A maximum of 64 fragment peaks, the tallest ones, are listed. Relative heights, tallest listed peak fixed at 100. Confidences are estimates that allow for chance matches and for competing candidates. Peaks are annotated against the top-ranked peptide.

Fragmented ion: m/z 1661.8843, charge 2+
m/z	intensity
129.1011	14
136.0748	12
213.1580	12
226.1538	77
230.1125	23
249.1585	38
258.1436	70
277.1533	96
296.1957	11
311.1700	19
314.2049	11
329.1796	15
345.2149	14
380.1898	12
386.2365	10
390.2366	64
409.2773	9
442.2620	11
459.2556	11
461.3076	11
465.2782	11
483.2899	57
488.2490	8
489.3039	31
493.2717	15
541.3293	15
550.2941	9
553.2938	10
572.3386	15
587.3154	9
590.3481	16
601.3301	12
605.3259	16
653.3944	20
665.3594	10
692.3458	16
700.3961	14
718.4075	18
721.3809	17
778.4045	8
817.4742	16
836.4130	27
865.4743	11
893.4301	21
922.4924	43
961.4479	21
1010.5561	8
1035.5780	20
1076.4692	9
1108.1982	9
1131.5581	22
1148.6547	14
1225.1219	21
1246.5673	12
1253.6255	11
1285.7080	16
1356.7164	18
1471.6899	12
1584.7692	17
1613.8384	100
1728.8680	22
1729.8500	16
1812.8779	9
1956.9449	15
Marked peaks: 136.0748 -> immonium Y; 213.1580 -> internal IV; 226.1538 -> internal PK; 230.1125 -> internal TQ; 249.1585 -> a2; 258.1436 -> y3; 277.1533 -> b2; 296.1957 -> internal IVT-H2O; 311.1700 -> internal VGPG; 314.2049 -> internal IVT; 329.1796 -> internal VTQ; 380.1898 -> internal PGPQ; 386.2365 -> y4; 390.2366 -> b3; 442.2620 -> internal IVTQ; 461.3076 -> a4; 483.2899 -> y5; 489.3039 -> b4; 493.2717 -> internal PGPQI; 572.3386 -> b5-H2O; 590.3481 -> b5; 653.3944 -> y7; 692.3458 -> internal PC(+57.02)AHLL; 700.3961 -> b6-H2O; 718.4075 -> b6; 817.4742 -> b7; 865.4743 -> y9; 922.4924 -> y10; 1010.5561 -> b10-H2O; 1035.5780 -> y11; 1148.6547 -> y12; 1225.1219 -> y24^2; 1253.6255 -> y25^2; 1285.7080 -> y13; 1613.8384 -> y16; 1728.8680 -> y17
Interpretation: YIIVTQVGPGPQILDDPC(+57.02)AHLLGPDGLPKPAA - firm, 99%
Chemical formula: C151H240N38O44S | Intensity explained: 72% | Order not shown by the fragments: Y1-I2, P9-D15, P17-A19, P24-D25, G26-L27, P30-A32

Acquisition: The sample comes from Homo sapiens. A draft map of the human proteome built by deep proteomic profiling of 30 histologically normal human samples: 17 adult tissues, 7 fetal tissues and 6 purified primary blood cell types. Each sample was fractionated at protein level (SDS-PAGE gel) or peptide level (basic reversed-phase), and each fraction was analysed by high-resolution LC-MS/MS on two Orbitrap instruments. Note that fragmentation was by HCD.